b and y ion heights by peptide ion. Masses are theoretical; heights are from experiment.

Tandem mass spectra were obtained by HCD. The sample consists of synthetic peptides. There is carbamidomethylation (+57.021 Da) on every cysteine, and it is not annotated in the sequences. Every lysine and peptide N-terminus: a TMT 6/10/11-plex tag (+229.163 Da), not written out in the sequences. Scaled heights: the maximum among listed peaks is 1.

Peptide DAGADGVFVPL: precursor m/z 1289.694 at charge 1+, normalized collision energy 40
229.1547:0.08 y(2)
345.1971:0.52 b(1)
416.2343:0.25 b(2)
473.2557:0.27 b(3)
544.2928:0.18 b(4)
659.3198:0.97 b(5)
716.3412:1.00 b(6)
815.4097:0.39 b(7)
962.4781:0.08 b(8)

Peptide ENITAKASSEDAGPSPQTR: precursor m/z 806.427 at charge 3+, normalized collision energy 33
175.1190:0.13 y(1)
276.1666:0.03 y(2)
359.2128:0.11 b(1)
473.2557:0.07 b(2)
501.2780:0.07 y(4)
558.3448:0.19 b(6)(2+)
586.3398:0.07 b(3)
593.8635:0.13 b(7)(2+)
637.3795:0.11 b(8)(2+)
680.8954:0.06 b(9)(2+)
685.3628:0.07 y(6)
687.3875:0.04 b(4)
742.3842:0.10 y(7)
745.4167:0.12 b(10)(2+)
758.4246:0.02 b(5)
802.9302:1.00 b(11)(2+)
813.4213:0.53 y(8)
830.4286:0.05 y(14)(2+)
838.4488:0.16 b(12)(2+)
865.9471:0.05 y(15)(2+)
866.9595:0.21 b(13)(2+)
915.4859:0.02 b(14)(2+)
916.4710:0.10 y(16)(2+)
928.4483:0.08 y(9)
959.0019:0.19 b(15)(2+)
973.0131:0.04 y(17)(2+)
1030.0345:0.09 y(18)(2+)
1122.0814:0.06 b(18)(2+)
1144.5229:0.04 y(11)
1231.5549:0.04 y(12)
1302.5920:0.04 y(13)

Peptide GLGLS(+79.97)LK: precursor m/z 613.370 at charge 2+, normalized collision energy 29
287.1917:0.25 b(1)
376.2757:0.59 y(1)
400.2757:0.38 b(2)
457.2972:0.19 b(3)
489.3598:1.00 y(2)
570.3813:0.33 b(4)
656.3582:0.13 y(3)
737.3796:0.05 b(5)
826.4637:0.08 y(5)